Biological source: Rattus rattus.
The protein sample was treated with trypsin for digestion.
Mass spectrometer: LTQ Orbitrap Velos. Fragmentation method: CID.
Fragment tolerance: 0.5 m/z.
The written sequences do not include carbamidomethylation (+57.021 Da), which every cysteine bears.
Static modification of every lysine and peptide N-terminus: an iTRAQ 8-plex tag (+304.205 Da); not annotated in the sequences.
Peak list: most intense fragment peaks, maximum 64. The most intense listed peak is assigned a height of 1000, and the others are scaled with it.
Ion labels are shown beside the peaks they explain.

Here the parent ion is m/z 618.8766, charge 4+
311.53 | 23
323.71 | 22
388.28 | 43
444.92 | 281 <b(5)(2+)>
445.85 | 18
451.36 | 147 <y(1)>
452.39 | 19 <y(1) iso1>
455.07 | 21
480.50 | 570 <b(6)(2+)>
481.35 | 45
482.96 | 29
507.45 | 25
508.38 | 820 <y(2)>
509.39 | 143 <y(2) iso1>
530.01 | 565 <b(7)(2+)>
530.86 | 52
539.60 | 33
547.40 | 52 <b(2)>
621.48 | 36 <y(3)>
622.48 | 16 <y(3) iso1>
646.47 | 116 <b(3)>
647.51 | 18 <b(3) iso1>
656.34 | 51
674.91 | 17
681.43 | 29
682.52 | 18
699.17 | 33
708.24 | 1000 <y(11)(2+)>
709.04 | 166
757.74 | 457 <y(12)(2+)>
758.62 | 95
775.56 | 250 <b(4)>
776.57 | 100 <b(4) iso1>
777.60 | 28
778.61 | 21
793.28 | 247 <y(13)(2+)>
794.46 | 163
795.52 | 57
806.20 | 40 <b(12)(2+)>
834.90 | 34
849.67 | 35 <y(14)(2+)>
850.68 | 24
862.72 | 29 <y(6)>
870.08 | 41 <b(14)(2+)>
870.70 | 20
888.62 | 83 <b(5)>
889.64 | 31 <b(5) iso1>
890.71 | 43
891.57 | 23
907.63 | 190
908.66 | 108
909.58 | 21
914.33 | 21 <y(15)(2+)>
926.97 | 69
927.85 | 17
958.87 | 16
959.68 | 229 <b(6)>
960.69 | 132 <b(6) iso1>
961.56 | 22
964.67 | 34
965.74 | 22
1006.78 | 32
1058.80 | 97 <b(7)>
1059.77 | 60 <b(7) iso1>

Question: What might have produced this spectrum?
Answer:
#1 ELVEIAVPENLVGAILGK, 99%